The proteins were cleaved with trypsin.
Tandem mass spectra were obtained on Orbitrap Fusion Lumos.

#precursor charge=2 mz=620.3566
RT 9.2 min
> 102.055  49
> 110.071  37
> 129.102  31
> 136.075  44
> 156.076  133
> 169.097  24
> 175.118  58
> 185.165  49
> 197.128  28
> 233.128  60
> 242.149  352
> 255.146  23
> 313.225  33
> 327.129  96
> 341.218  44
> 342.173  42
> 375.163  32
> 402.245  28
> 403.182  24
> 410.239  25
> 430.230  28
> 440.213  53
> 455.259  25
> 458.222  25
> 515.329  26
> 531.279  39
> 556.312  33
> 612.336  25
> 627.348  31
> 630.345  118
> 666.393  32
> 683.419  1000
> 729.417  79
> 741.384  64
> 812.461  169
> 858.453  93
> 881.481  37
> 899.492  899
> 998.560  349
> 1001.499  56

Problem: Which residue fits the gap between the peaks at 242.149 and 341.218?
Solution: The spacing comes out at 99.069. That corresponds to valine (V), residue mass 99.068.

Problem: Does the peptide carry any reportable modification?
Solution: Nope.

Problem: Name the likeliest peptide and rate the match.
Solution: GAIVSEPAIQVR
ID confidence: almost certain, 99%

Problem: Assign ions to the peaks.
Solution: 102.055 -> immonium E | 169.097 -> int(PA) | 175.118 -> y1 | 242.149 -> b3 | 313.225 -> a4 | 341.218 -> b4 | 402.245 -> y3 | 410.239 -> b5-18 | 515.329 -> y4 | 666.393 -> y6-17 | 683.419 -> y6 | 812.461 -> y7 | 881.481 -> y8-18 | 899.492 -> y8 | 998.560 -> y9

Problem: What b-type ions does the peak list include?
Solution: b3 and b4.

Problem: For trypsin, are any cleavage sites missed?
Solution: The peptide contains none.

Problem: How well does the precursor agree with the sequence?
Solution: The computed m/z is 620.3564; the error is therefore +0.3 ppm.

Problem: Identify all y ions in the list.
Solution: y1, y3, y4, y6, y7, y8 and y9.